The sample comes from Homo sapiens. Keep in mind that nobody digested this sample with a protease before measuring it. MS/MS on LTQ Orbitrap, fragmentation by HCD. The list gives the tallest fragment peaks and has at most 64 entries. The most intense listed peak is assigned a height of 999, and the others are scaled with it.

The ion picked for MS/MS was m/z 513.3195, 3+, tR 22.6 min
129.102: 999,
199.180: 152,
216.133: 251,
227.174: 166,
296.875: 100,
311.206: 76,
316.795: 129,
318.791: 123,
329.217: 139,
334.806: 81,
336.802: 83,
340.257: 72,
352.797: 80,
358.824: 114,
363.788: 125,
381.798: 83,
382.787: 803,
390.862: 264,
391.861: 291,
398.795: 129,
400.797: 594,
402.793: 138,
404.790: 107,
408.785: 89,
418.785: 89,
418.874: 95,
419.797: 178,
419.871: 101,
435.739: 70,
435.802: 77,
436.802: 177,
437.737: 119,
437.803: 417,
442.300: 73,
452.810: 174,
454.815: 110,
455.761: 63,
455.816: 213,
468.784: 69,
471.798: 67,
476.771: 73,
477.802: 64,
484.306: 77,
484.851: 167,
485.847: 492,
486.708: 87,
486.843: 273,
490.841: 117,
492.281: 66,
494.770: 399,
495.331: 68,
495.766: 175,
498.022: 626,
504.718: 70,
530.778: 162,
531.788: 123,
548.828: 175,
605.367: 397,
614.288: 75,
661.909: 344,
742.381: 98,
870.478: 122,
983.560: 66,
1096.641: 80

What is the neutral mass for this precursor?
1536.937 Da, which is the difference m/z − 1.00728 multiplied by 3.

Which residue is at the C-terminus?
Serine, S.

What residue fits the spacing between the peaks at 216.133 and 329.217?
The spacing comes out at 113.084. That corresponds to leucine or isoleucine (L/I), residue mass 113.084.

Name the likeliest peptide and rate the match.
  SKIIIIKKGHAKDS, confident

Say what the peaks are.
y11(2+): 605.367
y12(2+): 661.909
b2: 216.133
y10(2+): 548.828
b3: 329.217
y8: 870.478
y7: 742.381
y10: 1096.641
y13(3+): 484.306
b3-18: 311.206
y6: 614.288
b4: 442.300
y8(2+): 435.739
y9: 983.560
y9(2+): 492.281